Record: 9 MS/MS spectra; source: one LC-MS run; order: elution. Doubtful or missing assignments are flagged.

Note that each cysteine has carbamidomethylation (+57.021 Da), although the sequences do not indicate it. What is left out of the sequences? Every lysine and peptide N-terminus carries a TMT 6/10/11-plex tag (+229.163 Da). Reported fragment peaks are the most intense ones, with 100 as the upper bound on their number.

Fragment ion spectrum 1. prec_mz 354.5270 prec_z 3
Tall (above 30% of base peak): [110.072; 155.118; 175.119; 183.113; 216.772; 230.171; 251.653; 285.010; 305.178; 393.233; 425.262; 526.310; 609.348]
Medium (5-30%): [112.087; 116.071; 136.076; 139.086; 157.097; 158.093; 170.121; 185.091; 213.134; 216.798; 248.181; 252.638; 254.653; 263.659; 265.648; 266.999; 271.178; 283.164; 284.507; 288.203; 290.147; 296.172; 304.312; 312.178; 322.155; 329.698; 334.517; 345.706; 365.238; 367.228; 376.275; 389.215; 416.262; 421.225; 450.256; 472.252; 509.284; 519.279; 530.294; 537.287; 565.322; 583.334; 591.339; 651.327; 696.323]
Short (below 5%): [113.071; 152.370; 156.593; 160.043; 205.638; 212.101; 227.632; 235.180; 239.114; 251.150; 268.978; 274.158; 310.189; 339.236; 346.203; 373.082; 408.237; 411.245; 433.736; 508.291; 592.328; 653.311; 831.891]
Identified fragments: {"y1 +R": 175.119, "y2 +H": 312.178, "y2^2": 156.593, "y3 +V": 411.245, "b1 +Y": 393.233, "b2 +G": 450.256, "b3 +S": 537.287, "b4 +N": 651.327, "y1-NH3": 158.093, "b3-H2O": 519.279, "a1": 365.238, "imm(H)": 110.072, "imm(R-NH3)": 112.087, "imm(Y)": 136.076, "cleaved tag": 230.171}
Ranked matches:
* YGSNVHR (0.95)

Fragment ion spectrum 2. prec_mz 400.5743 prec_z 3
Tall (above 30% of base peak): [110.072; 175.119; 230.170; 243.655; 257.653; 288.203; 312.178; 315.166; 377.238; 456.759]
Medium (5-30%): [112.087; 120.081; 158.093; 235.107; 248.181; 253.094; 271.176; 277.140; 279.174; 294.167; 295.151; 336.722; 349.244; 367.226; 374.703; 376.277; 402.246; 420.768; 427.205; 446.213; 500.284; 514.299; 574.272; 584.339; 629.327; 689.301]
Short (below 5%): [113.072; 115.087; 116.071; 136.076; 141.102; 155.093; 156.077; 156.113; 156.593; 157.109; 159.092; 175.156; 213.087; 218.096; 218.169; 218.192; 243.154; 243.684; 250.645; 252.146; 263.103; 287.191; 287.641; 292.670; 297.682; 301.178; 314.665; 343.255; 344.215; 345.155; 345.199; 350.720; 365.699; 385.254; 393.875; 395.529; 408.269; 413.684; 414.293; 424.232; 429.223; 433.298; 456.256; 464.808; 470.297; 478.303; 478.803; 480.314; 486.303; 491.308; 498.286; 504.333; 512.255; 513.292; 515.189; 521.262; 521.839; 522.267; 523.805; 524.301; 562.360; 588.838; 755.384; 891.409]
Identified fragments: {"y1 +R": 175.119, "y2 +I": 288.203, "y4 +PD": 500.284, "y4^2": 250.645, "b4^2": 350.720, "b6^2 +PD": 456.759, "y1-H2O": 157.109, "y1-NH3": 158.093, "y2-NH3": 271.176, "b2-NH3": 470.297, "b3-NH3": 584.339, "b3-NH3^2": 292.670, "internal TNV": 315.166, "imm(R-NH3)": 112.087, "cleaved tag": 230.170}
Ranked matches:
* RTNVPDIR (0.75)
Apparently also in the isolation window: FHDFDHR (3+), giving y2 312.178, y3 427.205, b2 514.299, y4 574.272, b3 629.327, y5 689.301

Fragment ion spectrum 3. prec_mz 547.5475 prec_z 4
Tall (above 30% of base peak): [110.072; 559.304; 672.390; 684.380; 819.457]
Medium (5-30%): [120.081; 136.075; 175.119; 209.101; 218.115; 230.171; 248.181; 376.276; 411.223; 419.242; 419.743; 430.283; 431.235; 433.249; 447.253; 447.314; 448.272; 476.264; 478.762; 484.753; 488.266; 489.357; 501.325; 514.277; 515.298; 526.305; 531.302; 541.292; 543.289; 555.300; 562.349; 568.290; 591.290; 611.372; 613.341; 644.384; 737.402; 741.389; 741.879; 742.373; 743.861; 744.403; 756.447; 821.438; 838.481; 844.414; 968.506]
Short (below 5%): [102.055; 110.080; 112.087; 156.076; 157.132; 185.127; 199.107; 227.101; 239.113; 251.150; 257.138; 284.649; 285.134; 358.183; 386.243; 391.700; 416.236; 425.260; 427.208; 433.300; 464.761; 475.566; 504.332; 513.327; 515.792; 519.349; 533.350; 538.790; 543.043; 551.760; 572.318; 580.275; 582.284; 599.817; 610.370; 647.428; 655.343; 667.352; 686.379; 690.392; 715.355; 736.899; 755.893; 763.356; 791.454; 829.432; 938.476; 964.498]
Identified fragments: {"y1 +R": 175.119, "y3 +QQ": 431.235, "y4 +H": 568.290, "y4^2": 284.649, "y5 +F": 715.355, "y5^2": 358.183, "y6 +E": 844.414, "y9^2 +HTV": 591.290, "b2 +SI": 430.283, "b3 +A": 501.325, "b6 +PTG": 756.447, "b7^2 +H": 447.253, "b9^2 +LH": 572.318, "b11^2 +TV": 672.390, "b12^2 +E": 736.899, "y9-H2O^2": 582.284, "precursor-H2O^4": 543.043, "precursor-NH3^4": 543.289, "imm(E)": 102.055, "imm(H)": 110.072, "imm(R-NH3)": 112.087, "imm(F)": 120.081, "cleaved tag": 230.171, "b12^2 13C": 737.402}
Ranked matches:
* SIAPTGHLHTVEFHQQR (0.99)
Apparently also in the isolation window: SGNALFHASTLHR (3+), giving y3 425.260, b3 488.266, y4 526.305, b4 559.304, y5 613.341, y8 968.506

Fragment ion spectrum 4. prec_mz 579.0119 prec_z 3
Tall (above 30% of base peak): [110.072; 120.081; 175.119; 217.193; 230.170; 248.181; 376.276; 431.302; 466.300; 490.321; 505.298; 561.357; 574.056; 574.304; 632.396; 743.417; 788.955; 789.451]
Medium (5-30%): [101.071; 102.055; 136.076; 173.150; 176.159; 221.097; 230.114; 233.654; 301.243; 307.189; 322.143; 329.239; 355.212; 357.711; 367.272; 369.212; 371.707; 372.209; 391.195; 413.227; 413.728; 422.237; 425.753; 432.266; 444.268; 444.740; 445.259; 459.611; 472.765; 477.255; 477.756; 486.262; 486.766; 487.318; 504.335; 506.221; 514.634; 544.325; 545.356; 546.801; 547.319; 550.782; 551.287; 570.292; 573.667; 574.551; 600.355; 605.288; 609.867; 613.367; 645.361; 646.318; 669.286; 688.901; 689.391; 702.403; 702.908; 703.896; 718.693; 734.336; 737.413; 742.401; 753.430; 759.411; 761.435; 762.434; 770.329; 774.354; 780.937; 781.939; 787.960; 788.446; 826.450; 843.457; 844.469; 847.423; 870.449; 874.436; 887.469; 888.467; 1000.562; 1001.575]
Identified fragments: {"y1 +K": 376.276, "y2 +Q": 504.335, "y3^2 +K": 431.302, "y5^2 +ID": 545.356, "y8^2 +DSD": 703.896, "b1 +V": 329.239, "b2 +D": 444.268, "b4 +SD": 646.318, "b5 +I": 759.411, "b6 +D": 874.436, "a1": 301.243, "imm(Q)": 101.071, "cleaved tag": 230.170}
Ranked matches:
* VDSDIDKQK (0.90)
Apparently also in the isolation window: IQEHLQNTGLAQR (3+), giving y1 175.119, y5 544.325, b3 600.355, b4 737.413, y8 887.469

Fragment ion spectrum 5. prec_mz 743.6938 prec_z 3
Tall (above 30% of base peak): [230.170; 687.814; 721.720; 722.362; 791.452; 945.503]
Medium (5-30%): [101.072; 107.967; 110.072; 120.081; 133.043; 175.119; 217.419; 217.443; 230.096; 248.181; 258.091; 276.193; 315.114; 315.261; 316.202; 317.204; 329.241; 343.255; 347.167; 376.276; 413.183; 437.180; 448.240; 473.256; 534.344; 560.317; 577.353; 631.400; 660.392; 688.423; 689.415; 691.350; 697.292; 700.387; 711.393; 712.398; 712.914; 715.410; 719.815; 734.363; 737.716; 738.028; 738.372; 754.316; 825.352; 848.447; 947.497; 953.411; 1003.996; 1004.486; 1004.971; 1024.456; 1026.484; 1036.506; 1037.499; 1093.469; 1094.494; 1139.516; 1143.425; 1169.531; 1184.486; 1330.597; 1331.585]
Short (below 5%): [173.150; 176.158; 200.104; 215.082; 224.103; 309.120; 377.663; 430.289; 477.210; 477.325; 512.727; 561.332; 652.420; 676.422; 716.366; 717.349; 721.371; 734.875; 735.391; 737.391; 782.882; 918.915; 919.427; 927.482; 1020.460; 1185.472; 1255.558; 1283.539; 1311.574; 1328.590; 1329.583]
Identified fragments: {"y1 +R": 175.119, "y5": 560.317, "y9": 1020.460, "y12^2 +M(+15.99)RD": 719.815, "b1 +V": 329.241, "b2 +T": 430.289, "b3 +F": 577.353, "b4 +V": 676.422, "b5 +D": 791.452, "y12-CH4SO^2": 687.814, "precursor-CH4SO^3": 722.362, "precursor-NH3^3": 738.028, "imm(Q)": 101.072, "imm(F)": 120.081, "imm(C(cam))": 133.043, "cleaved tag": 230.170}
Ranked matches:
* VTFVDM(+15.99)RDNCGEGVQTR (0.90)

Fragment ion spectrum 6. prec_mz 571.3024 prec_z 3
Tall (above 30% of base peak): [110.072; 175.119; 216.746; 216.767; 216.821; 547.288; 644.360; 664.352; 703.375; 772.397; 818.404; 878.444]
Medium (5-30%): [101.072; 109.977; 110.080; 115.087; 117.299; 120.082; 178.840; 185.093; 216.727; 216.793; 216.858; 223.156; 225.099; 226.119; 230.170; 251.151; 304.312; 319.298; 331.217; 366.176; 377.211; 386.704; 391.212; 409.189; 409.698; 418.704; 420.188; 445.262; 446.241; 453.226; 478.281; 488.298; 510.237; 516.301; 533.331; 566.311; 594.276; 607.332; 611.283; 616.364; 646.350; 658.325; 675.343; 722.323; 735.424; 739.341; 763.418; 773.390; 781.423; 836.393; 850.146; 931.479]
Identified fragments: {"y1 +R": 175.119, "y3 +MF": 453.226, "y4 +I": 566.311, "y5 +H": 703.375, "y6 +D": 818.404, "y6^2": 409.698, "y7 +L": 931.479, "b1 +T": 331.217, "b2 +N": 445.262, "b3 +A": 516.301, "b4 +Q": 644.360, "b5 +H": 781.423, "b5^2": 391.212, "b5-H2O": 763.418, "a3": 488.298, "a4": 616.364, "internal HLD": 366.176, "imm(Q)": 101.072, "imm(H)": 110.072, "imm(F)": 120.082, "cleaved tag": 230.170}
Ranked matches:
* TNAQHLDHIMFR (0.99)
Apparently also in the isolation window: TFEGVDPQTTSM(+15.99)R (3+), giving y3 409.189, y4 510.237, b3 607.332, y5 611.283, b4 664.352, y6 739.341, y7 836.393, b6 878.444

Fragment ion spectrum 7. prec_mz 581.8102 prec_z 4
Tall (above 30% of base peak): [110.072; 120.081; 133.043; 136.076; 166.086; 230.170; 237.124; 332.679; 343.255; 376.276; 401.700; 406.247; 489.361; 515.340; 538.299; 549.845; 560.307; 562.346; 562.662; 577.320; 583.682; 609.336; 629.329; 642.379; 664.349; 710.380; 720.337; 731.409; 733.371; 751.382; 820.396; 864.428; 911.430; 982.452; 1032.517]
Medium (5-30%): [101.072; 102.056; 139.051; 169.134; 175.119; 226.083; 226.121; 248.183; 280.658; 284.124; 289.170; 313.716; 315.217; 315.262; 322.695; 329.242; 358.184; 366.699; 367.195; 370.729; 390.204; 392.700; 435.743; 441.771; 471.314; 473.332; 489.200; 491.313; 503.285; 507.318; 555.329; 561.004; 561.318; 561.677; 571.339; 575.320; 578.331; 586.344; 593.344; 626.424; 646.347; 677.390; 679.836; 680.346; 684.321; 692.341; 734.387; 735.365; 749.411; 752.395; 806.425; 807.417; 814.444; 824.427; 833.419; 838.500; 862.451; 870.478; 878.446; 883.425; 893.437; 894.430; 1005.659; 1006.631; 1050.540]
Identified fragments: {"y1 +K": 376.276, "y2 +M": 507.318, "y3^2 +H": 322.695, "y5 +PE": 870.478, "y5^2": 435.743, "y9^2": 679.836, "b3 +NLN": 571.339, "b4 +A": 642.379, "b6 +PV": 838.500, "y12-NH3^2": 833.419, "imm(Q)": 101.072, "imm(E)": 102.056, "imm(H)": 110.072, "imm(F)": 120.081, "cleaved tag": 230.170}
Ranked matches:
* NLNAPVQPFEDPEHMK (0.90)

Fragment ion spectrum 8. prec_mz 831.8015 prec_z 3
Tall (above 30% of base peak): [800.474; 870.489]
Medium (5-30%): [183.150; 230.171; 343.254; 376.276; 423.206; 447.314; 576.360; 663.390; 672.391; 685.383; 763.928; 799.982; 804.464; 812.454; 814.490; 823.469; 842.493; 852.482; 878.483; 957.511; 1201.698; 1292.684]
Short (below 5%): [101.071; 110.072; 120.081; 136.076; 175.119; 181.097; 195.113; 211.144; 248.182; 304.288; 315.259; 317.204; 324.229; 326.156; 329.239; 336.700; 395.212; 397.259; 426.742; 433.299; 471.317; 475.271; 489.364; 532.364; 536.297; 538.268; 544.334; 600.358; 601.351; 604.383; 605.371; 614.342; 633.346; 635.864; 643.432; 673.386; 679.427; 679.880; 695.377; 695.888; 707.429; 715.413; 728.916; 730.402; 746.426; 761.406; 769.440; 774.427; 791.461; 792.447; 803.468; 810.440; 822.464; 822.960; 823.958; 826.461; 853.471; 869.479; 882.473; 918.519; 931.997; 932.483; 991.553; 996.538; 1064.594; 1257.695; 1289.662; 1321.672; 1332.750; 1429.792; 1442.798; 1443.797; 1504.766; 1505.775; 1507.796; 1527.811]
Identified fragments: {"y1 +K": 376.276, "y2 +A": 447.314, "y3 +E": 576.360, "y4 +S": 663.390, "y5 +Q": 791.461, "y6 +S": 878.483, "y7 +L": 991.553, "y9 +PI": 1201.698, "y9^2": 601.351, "y10 +M": 1332.750, "y11 +P": 1429.792, "y11^2": 715.413, "y12^2 +P": 763.928, "y13^2 +P": 812.454, "b1 +S": 317.204, "b3 +LN": 544.334, "b4 +Q": 672.391, "b5 +P": 769.440, "b6 +T": 870.489, "b8 +PP": 1064.594, "b10 +PM": 1292.684, "y5-NH3": 774.427, "b6-H2O": 852.482, "b6-NH3": 853.471, "a6": 842.493, "internal PIL": 324.229, "internal PPM": 326.156, "internal PPPM": 423.206, "internal PPPMPI": 633.346, "imm(Q)": 101.071, "cleaved tag": 230.171}
Ranked matches:
* SLNQPTPPPMPILSQSEAK (0.99)

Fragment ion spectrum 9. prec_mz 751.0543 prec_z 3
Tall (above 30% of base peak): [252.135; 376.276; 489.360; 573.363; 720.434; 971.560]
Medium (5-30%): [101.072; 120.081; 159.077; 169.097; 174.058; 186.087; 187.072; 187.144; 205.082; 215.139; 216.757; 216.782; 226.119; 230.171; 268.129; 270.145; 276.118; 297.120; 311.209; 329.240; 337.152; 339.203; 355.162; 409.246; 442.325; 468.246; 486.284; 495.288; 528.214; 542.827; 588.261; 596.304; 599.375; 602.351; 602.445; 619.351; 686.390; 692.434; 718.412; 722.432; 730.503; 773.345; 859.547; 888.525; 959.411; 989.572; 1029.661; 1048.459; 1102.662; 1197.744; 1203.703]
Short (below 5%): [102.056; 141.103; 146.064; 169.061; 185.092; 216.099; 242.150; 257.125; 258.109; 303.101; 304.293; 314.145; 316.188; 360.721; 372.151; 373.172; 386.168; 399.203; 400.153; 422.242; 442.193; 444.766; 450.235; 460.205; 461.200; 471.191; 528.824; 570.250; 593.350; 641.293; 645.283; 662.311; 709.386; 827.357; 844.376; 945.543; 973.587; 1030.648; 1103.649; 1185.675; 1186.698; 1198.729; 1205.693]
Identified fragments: {"y2 +DA": 205.082, "y3 +A": 276.118, "y5 +GQ": 461.200, "y11": 1048.459, "b1 +V": 329.240, "b2 +L": 442.325, "b3 +M": 573.363, "b4 +F": 720.434, "b6 +PA": 888.525, "b7 +T": 989.572, "b8 +L": 1102.662, "b9 +T": 1203.703, "y2-H2O": 187.072, "y3-H2O": 258.109, "y4-H2O": 386.168, "b7-H2O": 971.560, "a4": 692.434, "internal PAT-H2O": 252.135, "internal GQA": 257.125, "internal PAT": 270.145, "internal QGQ": 314.145, "internal TLT": 316.188, "internal GQAD": 372.151, "internal PSTS": 373.172, "internal PSTSS": 460.205, "internal PSTSSQ": 588.261, "imm(Q)": 101.072, "imm(F)": 120.081, "cleaved tag": 230.171}
Ranked matches:
* VLMFPATLTPSTSSQGQADA (0.99)

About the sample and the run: Sample source (organism): Rattus norvegicus. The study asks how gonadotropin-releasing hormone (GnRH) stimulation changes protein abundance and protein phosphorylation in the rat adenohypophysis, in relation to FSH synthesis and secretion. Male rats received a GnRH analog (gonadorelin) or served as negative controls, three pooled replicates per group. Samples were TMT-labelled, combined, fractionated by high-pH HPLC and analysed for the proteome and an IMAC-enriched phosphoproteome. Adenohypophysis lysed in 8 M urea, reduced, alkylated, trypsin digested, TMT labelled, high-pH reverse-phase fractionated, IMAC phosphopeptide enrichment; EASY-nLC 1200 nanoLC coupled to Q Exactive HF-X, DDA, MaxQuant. Sample conditions: material: adenohypophysis; multiplexed conditions: negative control and GnRH (gonadorelin) treated. Proteins were subjected to digestion with trypsin. Precursor fragmentation: HCD.